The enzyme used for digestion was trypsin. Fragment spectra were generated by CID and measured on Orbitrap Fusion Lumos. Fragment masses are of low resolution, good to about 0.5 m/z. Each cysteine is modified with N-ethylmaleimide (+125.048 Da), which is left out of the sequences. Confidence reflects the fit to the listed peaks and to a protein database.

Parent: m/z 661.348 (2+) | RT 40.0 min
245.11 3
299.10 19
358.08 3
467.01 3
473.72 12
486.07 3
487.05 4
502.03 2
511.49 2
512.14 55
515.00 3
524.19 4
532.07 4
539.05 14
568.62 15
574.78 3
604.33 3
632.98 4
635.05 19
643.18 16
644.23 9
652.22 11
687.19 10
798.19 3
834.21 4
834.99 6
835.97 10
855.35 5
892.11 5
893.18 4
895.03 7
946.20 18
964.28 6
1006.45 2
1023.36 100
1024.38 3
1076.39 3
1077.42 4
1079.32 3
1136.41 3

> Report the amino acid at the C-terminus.
R, arginine.

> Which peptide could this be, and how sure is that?
GQIPAGYPYTVR
Probability: 0.99

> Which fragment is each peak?
299.10  b3
358.08  y3-17
467.01  b5
512.14  y9(2+)
524.19  b6
568.62  y10(2+)
632.98  y11(2+)
635.05  y5
652.22  parent-18(2+)
687.19  b7
798.19  y6
855.35  y7
1006.45  y9-17
1023.36  y9
1024.38  y9+i
1136.41  y10

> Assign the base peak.
The ion y9 gives the peak at m/z 1023.36; it corresponds to the last 9 residues (PAGYPYTVR), charge 1+.

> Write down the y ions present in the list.
y5, y6, y7, y9, y10 and y11.

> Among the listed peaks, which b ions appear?
b3, b5, b6 and b7.

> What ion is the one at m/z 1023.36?
m/z 1023.36 is labelled y9, which refers to the last 9 residues (PAGYPYTVR), charge 1+.